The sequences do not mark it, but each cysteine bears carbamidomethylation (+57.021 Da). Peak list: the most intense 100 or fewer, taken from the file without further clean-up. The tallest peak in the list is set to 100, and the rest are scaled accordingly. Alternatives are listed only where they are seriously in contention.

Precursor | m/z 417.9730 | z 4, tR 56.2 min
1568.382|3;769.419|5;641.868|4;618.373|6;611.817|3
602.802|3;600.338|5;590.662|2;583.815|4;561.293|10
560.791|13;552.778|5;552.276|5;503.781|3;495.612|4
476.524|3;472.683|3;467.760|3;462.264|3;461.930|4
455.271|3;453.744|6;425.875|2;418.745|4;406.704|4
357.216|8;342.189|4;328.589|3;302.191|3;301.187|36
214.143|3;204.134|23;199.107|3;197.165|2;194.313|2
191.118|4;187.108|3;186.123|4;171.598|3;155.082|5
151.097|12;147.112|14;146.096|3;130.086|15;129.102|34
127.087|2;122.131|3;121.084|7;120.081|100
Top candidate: KLDLNNAHVDTFPGK (confidence 99%)
Mass error: -0.1 ppm
Explained intensity: 77%
Residues the ladder does not order: K1-D3, L4-A7, V9-D10, T11-F12
Annotation:
120.081,F immonium
121.084,F immonium iso1
127.087,int PG-CO
129.102,y1-H2O
130.086,y1-NH3
147.112,y1
151.097,y3(2+)
155.082,int PG
186.123,y2-H2O
187.108,y2-NH3
204.134,y2
301.187,y3
302.191,y3 iso1
357.216,b3
453.744,b8(2+)
552.276,b10-NH3(2+)
552.778,b10-NH3(2+) iso1
560.791,b10(2+)
561.293,b10(2+) iso1
602.802,b11-NH3(2+)
769.419,b7

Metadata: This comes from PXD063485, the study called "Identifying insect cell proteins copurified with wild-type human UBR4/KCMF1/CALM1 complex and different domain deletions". The biological material was derived from Trichoplusia ni. Complexes overexpressed in High Five cells, purified by HisTrap and size-exclusion chromatography; in-solution urea denaturation, DTT/IAA, digestion with trypsin, LysC or AspN (semi-specific N-terminal search); Orbitrap Exploris 480. Sample details: strain: High Five cells; material: purified recombinant human UBR4/KCMF1/CALM1 complex with copurified insect proteins; extract: HisTrap affinity and size-exclusion purification. Protein digestion was performed with trypsin. Note that the data were acquired on Orbitrap Exploris 480 with HCD fragmentation.